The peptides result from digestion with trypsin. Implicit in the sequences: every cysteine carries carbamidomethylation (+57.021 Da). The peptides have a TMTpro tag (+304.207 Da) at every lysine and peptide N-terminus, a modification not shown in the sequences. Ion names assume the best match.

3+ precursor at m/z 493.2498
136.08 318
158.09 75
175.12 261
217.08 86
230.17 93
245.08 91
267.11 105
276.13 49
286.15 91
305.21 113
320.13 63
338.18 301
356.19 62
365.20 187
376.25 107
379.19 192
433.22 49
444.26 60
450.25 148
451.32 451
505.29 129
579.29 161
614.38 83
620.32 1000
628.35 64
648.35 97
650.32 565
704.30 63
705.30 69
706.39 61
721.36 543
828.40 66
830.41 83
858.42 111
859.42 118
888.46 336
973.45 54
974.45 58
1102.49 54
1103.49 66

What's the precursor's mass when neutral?
Take the m/z, subtract 1.00728, multiply what remains by 3, and you get 1476.728 Da.

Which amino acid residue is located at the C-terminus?
Arginine, R.

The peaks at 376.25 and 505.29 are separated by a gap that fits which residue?
The spacing comes out at 129.04. That corresponds to glutamate (E), residue mass 129.04.

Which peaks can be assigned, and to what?
175.12 → y(1)
450.25 → y(3)
579.29 → y(4)
650.32 → y(5)
721.36 → y(6)
858.42 → y(7)
973.45 → y(8)
1102.49 → y(9)
376.25 → b(1)
505.29 → b(2)
620.32 → b(3)
379.19 → b(4)++
158.09 → y(1)-NH3
286.15 → y(2)-NH3
433.22 → y(3)-NH3
217.08 → internal-ED-CO
245.08 → internal-ED
276.13 → internal-FQ
305.21 → tag ion
859.42 → y(7) 13C
974.45 → y(8) 13C
1103.49 → y(9) 13C

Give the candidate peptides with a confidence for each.
AEDHAAEFQR
Reliability: 99%
Close rivals: none close

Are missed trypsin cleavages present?
The peptide contains none.